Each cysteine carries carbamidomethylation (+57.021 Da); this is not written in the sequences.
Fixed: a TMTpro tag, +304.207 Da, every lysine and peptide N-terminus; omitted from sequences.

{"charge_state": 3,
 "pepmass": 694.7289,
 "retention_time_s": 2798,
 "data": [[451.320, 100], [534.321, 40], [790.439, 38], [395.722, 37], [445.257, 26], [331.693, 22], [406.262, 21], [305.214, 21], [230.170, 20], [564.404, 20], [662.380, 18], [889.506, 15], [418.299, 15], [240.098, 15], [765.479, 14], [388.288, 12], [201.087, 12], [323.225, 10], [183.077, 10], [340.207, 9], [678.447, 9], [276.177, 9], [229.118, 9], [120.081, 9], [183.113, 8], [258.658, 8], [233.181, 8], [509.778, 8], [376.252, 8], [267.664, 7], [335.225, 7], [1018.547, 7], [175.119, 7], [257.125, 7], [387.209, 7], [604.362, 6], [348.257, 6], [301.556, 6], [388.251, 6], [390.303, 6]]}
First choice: TQQQVEAEVSNIK (prob. 0.99)
Modifications: only the fixed ones; Calculated monoisotopic mass: 2081.1614 Da; Precursor error: +1.7 ppm; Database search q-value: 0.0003; Protein's organism: Rattus norvegicus; Neutral mass: 2081.165 Da; Order not shown by the fragments: A7-V9
What each peak is:
m/z 451.320: y1
m/z 534.321: b2
m/z 790.439: b4
m/z 406.262: b1
m/z 305.214: whole tag
m/z 564.404: y2
m/z 662.380: b3
m/z 889.506: b5
m/z 765.479: y4
m/z 201.087: internal EA
m/z 183.077: internal EA-H2O
m/z 678.447: y3
m/z 229.118: internal VE
m/z 1018.547: b6
m/z 257.125: internal QQ

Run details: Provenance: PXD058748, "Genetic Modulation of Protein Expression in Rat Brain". Source organism: Rattus norvegicus. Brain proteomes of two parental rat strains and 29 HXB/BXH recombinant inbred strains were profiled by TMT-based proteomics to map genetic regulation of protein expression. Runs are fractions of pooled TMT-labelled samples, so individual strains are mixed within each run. Digestion: trypsin. Run on Orbitrap Fusion, fragmented with HCD.